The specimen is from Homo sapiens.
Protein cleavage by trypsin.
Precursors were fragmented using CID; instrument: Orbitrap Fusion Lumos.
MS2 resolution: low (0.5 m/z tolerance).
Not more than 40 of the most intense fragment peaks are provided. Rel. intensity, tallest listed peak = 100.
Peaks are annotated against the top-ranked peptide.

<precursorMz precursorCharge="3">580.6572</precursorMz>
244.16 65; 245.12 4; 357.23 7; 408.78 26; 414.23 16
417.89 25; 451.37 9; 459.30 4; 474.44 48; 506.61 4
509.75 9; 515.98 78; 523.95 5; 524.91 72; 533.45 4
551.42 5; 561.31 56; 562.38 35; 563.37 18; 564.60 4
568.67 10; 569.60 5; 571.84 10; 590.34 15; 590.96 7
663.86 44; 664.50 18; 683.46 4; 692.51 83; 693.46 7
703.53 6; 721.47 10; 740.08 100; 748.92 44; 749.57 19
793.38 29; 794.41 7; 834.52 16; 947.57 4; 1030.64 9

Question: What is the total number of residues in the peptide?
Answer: Number of residues: 13.

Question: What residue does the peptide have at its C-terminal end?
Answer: Glutamine, written Q.

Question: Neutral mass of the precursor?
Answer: The m/z less the proton mass (1.00728), all multiplied by 3, is 1738.950 Da.

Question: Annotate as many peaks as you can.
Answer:
740.08 b11-H2O++
692.51 b10++ or y6+
515.98 b7-H2O++
524.91 b7++
244.16 y2+
561.31 y5+
474.44 b6++
748.92 b11++
663.86 b9++
793.38 y7+
417.89 b5++
834.52 b5+
414.23 y4+
590.34 b8++
721.47 b4+
1030.64 b7-H2O+
357.23 y3+
794.41 y7+ isotope
703.53 b4-H2O+
533.45 b2+
683.46 b10-H2O++
947.57 b6+

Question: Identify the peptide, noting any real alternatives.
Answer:
- (tmtpro)-DLSTLLTMFGLPQ 0.99

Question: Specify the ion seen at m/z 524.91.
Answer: For m/z 524.91, the assignment is b7++: the first 7 residues (DLSTLLT), charge 2+.

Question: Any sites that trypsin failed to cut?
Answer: No site was missed.